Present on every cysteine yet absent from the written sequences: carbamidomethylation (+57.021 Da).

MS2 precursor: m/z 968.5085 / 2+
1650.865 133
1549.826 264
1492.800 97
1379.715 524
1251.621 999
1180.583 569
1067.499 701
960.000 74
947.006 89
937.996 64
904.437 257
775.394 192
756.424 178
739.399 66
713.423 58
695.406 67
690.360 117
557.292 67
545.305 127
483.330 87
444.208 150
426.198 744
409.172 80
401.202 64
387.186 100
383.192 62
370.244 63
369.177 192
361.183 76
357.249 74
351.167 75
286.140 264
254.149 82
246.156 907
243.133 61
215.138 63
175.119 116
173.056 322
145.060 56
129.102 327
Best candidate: (carb)-ELTGLKALYETELADAR, 0.99
PTMs: carbamylation on the N-terminus
Chemical formula: C84H138N22O30
Mass error: +3.9 ppm
Protein's organism: Homo sapiens
Observed mass: 1935.002 Da
Matched peaks: a1 (145.060) | b1 (173.056) | y1 (175.119) | int LT (215.138) | int EL (243.133) | y2 (246.156) | b2 (286.140) | y3 (361.183) | b3-H2O (369.177) | int GLKA (370.244) | b3 (387.186) | b4-H2O (426.198) | b4 (444.208) | y5 (545.305) | b5 (557.292) | y12++ (690.360) | b7-NH3 (739.399) | b7 (756.424) | y7 (775.394) | y8 (904.437) | p-NH3++ (960.000) | y9 (1067.499) | y10 (1180.583) | y11 (1251.621) | y12 (1379.715) | y13 (1492.800) | y14 (1549.826) | y15 (1650.865)

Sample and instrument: The specimen is from Homo sapiens. Sample conditions: clinical group: histologically normal; time: fetal; material: ovary; extract: basic reversed-phase peptide fractionation; method: basic reversed-phase fractionation, LTQ Orbitrap Elite; fraction: 23. Protein cleavage by trypsin. Acquired with HCD fragmentation.